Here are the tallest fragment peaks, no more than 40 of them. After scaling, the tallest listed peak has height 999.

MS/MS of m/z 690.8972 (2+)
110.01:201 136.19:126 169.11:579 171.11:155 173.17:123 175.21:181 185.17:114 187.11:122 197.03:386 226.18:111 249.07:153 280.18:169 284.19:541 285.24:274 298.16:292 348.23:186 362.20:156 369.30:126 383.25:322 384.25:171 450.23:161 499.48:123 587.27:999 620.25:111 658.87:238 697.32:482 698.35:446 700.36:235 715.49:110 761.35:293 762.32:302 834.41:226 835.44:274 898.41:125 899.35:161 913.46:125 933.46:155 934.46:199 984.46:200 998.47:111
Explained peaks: y4+ 362.20, y6+ 587.27, y7+ 700.36, y9+ 913.46, y10+ 984.46, b2+ 197.03, b3+ 298.16, b3-H2O+ 280.18, b5-H2O+ 450.23, a2+ 169.11, a4+ 369.30
Interpretation: PVTVANVIPQAGSK
P(correct): 0.99
Mass error: +1.9 ppm | Explained intensity: 36% | Bond coverage: 7 of 13 | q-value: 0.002 | Termini: one end was not made by the enzyme

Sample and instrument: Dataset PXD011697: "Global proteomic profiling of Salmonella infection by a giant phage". The sample originates from Salmonella phage SPN3US. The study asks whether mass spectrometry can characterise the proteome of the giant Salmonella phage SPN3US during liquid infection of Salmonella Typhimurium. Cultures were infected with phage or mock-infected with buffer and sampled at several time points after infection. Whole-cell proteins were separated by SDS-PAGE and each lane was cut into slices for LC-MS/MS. Experimental condition: material: cells; medium: M9CA medium with glucose. Digested with trypsin. Analysis was carried out on Orbitrap Fusion Lumos. Fragment masses are of low resolution, good to about 0.5 m/z.